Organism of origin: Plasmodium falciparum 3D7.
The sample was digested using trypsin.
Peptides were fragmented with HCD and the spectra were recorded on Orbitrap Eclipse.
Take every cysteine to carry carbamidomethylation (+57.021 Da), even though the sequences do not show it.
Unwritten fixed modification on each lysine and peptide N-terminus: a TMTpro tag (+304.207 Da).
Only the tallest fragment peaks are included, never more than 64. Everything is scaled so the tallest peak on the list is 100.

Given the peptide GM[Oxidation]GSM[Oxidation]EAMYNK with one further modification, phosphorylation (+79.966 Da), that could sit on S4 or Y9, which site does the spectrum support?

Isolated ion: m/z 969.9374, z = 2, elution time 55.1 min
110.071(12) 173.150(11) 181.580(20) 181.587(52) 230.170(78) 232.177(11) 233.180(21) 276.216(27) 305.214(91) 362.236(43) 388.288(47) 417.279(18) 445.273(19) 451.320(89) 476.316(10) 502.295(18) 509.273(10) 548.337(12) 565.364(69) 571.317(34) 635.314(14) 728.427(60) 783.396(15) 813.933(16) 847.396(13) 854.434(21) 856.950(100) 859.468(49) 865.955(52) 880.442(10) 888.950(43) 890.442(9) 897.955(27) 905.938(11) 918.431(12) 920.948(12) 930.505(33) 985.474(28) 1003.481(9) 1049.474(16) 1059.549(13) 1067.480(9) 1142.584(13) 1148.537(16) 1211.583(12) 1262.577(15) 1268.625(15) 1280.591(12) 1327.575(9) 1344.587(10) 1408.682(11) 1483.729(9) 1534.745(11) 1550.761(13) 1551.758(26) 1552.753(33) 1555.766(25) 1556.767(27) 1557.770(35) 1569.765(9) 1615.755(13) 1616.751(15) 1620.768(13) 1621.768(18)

The site of modification is S4; the peptide is GM[Oxidation]GS[Phospho]M[Oxidation]EAMYNK. S4 fits y3 at 728.427, y4 at 859.468 and y5 at 930.505; the alternative, Y9, fails to.

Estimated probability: 0.99
Annotated peaks:
ion	m/z
cleaved tag	305.214
b1	362.236
b2-CH4SO	445.273
y1	451.320
b3-CH4SO	502.295
b2	509.273
y2-NH3	548.337
y2	565.364
b4-H3PO4	635.314
y3	728.427
y4	859.468
precursor-H3PO4(2+)	920.948
y5	930.505
y6	1059.549
y7-CH4SO	1142.584